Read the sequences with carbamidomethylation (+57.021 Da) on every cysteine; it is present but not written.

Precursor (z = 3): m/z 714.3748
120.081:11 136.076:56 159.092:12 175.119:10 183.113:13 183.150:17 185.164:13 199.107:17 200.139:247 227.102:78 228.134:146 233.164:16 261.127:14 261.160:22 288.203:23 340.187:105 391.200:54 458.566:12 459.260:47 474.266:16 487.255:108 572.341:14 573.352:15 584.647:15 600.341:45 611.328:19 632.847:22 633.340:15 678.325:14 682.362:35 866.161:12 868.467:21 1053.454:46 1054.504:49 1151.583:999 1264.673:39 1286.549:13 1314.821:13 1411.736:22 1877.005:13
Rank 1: NIYPELFIPGESVAHGEIR
Estimated probability: 99%
Chemical formula: C98H149N25O29
Calculated mass: 2140.0953 Da
Share of listed intensity explained: 85%
Cleavages seen: 11 of 18
Precursor neutral mass: 2140.103 Da
Ion assignments:
mz,ion
120.081,immonium F
136.076,immonium Y
175.119,y1
199.107,PE-CO internal
200.139,a2
227.102,PE internal
228.134,b2
233.164,LF-CO internal
261.160,LF internal
288.203,y2
340.187,PEL internal
391.200,b3
474.266,y4
487.255,PELF internal
600.341,PELFI internal
611.328,y5
682.362,y6
868.467,y8
1151.583,y11
1264.673,y12
1411.736,y13

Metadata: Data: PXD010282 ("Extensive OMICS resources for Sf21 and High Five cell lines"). Species in the dataset: Spodoptera frugiperda and Trichoplusia ni. Recorded for this sample: strain: High Five; material: cells; extract: tryptic peptides, high pH reversed-phase prefractionated; method: MaxQuant Andromeda peak list, HCD FTMS. Enzyme: trypsin. Note that fragments of known charge are reported as if singly charged.